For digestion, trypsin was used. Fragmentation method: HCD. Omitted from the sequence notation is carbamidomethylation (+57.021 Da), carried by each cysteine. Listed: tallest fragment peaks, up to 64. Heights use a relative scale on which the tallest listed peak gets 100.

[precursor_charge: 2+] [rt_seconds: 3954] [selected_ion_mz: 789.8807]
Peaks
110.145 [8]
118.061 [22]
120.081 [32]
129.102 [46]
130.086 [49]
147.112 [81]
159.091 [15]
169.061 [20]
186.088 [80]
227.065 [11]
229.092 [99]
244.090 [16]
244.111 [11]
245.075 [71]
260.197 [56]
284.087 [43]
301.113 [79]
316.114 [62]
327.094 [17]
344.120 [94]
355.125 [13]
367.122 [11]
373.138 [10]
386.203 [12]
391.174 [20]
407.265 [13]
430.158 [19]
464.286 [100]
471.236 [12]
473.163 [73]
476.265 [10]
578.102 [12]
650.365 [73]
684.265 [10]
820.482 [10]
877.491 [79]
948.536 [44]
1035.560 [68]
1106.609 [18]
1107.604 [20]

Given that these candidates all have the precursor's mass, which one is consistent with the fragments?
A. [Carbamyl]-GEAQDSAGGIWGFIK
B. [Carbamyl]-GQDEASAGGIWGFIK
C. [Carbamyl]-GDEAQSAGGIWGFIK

B, i.e. [Carbamyl]-GQDEASAGGIWGFIK.

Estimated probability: 99%
Explained peaks:
  464.286 y4
  229.092 b2
  344.120 b3
  147.112 y1
  186.088 internal-AGG
  877.491 y8
  473.163 b4
  650.365 y5
  245.075 internal-DE
  1035.560 y10
  316.114 internal-DEA
  260.197 y2
  130.086 y1-NH3
  129.102 y1-H2O
  948.536 y9
  120.081 imm(F)
  1107.604 y11 isotope
  391.174 internal-WGF
  1106.609 y11
  327.094 b3-NH3
  159.091 imm(W)
  407.265 y3
  355.125 internal-QDE-H2O
  227.065 internal-DE-H2O
  373.138 internal-QDE
  684.265 b7-H2O